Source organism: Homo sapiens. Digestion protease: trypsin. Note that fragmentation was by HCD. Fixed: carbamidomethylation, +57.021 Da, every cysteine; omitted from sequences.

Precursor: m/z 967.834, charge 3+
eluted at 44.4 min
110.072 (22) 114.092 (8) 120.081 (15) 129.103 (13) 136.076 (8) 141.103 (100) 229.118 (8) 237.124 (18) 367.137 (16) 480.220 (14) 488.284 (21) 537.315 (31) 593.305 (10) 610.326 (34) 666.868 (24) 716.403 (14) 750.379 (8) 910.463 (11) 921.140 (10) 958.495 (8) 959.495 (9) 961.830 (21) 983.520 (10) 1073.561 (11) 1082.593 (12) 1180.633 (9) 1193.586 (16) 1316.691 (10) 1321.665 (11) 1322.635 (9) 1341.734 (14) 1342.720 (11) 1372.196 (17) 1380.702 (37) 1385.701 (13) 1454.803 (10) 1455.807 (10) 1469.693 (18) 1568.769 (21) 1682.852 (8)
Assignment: (ac)-VEANSTLLNVHIVFEGEKEFDQNVK
Conf.: probable
Share of listed intensity explained: 36%; Bond coverage: 8 of 24; Source protein: Cysteine and histidine-rich domain-containing protein 1 (CHORDC1, Q9UHD1); Protein positions: 257-281
Assigned peaks:
- 488.284: y4
- 750.379: y6 +FD
- 1193.586: y10
- 1322.635: y11 +E
- 1469.693: y12 +F
- 1568.769: y13 +V
- 959.495: y16²⁺ +VHI
- 1380.702: y24²⁺
- 129.103: y1-H2O
- 1372.196: y24-NH3²⁺
- 1316.691: b12-NH3
- 114.092: a1
- 961.830: parent-H2O³⁺
- 110.072: imm(H)
- 120.081: imm(F)